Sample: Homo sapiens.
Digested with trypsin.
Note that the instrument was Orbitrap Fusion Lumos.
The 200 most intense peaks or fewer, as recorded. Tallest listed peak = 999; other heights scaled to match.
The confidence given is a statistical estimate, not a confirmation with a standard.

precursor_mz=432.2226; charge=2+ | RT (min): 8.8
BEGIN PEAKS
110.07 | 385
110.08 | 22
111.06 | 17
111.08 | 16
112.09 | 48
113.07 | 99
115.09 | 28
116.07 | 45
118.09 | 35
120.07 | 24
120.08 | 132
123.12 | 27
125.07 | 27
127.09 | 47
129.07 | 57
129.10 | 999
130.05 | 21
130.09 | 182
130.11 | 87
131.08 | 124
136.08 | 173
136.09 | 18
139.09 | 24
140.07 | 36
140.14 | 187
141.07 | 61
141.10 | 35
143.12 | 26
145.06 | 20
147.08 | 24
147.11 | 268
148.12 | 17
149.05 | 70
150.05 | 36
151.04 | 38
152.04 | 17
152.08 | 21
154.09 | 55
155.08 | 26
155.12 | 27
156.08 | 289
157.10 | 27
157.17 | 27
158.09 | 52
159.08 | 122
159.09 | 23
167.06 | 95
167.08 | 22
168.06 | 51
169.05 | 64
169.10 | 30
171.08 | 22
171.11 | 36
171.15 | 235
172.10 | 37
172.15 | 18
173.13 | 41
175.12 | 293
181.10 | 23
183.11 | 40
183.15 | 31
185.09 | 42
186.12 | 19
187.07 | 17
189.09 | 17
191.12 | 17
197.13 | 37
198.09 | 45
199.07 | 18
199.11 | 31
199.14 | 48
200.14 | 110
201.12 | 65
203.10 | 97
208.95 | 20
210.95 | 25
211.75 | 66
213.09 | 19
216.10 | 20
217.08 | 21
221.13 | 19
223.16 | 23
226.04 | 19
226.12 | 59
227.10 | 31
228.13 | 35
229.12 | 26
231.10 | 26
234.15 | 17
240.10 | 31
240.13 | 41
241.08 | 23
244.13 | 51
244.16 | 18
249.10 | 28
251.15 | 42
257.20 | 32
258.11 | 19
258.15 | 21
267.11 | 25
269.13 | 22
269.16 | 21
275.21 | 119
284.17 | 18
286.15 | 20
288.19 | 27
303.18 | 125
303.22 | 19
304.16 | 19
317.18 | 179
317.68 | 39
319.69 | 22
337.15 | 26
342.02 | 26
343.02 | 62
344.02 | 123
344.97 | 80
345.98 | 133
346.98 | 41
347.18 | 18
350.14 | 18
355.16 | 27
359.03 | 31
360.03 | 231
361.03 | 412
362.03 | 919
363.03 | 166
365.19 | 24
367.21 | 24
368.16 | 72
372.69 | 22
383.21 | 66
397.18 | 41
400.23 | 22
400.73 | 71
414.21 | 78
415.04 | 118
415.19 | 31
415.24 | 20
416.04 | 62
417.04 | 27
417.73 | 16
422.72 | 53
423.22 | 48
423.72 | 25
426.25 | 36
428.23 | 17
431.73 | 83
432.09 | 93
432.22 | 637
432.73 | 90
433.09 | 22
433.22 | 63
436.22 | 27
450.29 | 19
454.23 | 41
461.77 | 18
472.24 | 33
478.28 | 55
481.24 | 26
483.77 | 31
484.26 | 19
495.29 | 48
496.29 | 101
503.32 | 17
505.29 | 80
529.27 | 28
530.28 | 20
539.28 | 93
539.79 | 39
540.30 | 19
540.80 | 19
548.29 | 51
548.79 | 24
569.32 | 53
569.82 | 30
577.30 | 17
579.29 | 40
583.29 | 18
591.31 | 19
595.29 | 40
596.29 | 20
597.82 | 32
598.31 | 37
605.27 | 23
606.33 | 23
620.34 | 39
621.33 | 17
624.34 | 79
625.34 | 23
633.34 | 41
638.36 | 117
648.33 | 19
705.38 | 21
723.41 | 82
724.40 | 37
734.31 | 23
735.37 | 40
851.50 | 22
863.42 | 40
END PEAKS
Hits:
* TEHINIH: likely
Peak labels:
- y1, 156.08
- y2, 269.16
- y3, 383.21
- y4, 496.29
- y5(2+), 317.18
- b2, 231.10
- b3, 368.16
- b4, 481.24
- b5, 595.29
- y2-H2O, 251.15
- y3-H2O, 365.19
- y4-H2O, 478.28
- y4-NH3(2+), 240.13
- y6-H2O(2+), 372.69
- b2-H2O, 213.09
- a2, 203.10
- precursor(2+), 432.22
- imm H, 110.07
- imm H M+1, 111.08
- y5(2+) M+1, 317.68
- precursor(2+) M+1, 432.73
- b5 M+1, 596.29